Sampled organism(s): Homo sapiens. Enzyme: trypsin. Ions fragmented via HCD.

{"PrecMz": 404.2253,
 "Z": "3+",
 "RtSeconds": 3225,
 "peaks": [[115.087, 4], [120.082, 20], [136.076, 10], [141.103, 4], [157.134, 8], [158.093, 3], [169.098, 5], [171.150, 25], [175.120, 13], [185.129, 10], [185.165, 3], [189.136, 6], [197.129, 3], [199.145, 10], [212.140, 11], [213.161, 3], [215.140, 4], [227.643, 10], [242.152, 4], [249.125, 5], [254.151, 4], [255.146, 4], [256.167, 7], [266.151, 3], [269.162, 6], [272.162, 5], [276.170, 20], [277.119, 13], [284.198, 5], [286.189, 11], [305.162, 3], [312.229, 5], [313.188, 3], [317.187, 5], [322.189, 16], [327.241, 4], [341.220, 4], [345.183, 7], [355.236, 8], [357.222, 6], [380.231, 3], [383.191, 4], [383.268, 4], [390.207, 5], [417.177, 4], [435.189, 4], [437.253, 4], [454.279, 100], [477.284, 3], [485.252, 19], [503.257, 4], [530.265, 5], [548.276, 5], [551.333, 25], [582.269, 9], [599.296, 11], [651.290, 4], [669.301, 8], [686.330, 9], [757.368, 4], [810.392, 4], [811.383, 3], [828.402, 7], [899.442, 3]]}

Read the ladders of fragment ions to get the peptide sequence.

The precursor has m/z 404.2253 and charge 3+, which gives a neutral mass of 1209.654 Da.

y series, read from the C-terminus, beginning at water plus a proton (19.018):
y1 175.120: +156.102 = R
y2 322.189: +147.069 = F
y3 485.252: +163.063 = Y
y4 599.296: +114.044 = N
y5 686.330: +87.034 = S
y6 757.368: +71.038 = A
y7 828.402: +71.034 = A
y8 899.442: +71.040 = A
Whole peptide (MH+) minus the last y ion: 311.22 = a gap, left open

Here is the b series, read from the N-terminus and starting from a proton (1.007):
b2 199.145: +198.138 = possibly V + V
b3 312.229: +113.084 = L/I
b4 383.268: +71.039 = A

Putting the steps together: <gap 198.138>LAAASNYFR. This is not a full sequence. Any L could be I.

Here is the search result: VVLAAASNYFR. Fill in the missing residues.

198.138 Da is VV, whose residues add up to 198.137.
Its calculated mass is 1209.651 Da, and the precursor gives 1209.654.

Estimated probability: 99%
Fragment annotation: 171.150 [a(2)]; 120.082 [immonium F]; 485.252 [y(3)]; 322.189 [y(2)]; 175.120 [y(1)]; 599.296 [y(4)]; 199.145 [b(2)]; 136.076 [immonium Y]; 582.269 [y(4)-NH3]; 686.330 [y(5)]; 669.301 [y(5)-NH3]; 355.236 [internal VLAA]; 828.402 [y(7)]; 256.167 [internal LAA]; 284.198 [internal VLA]; 312.229 [b(3)]; 757.368 [y(6)]; 383.268 [b(4)]; 810.392 [y(7)-H2O]; 158.093 [y(1)-NH3]; 305.162 [y(2)-NH3]; 811.383 [y(7)-NH3]; 899.442 [y(8)]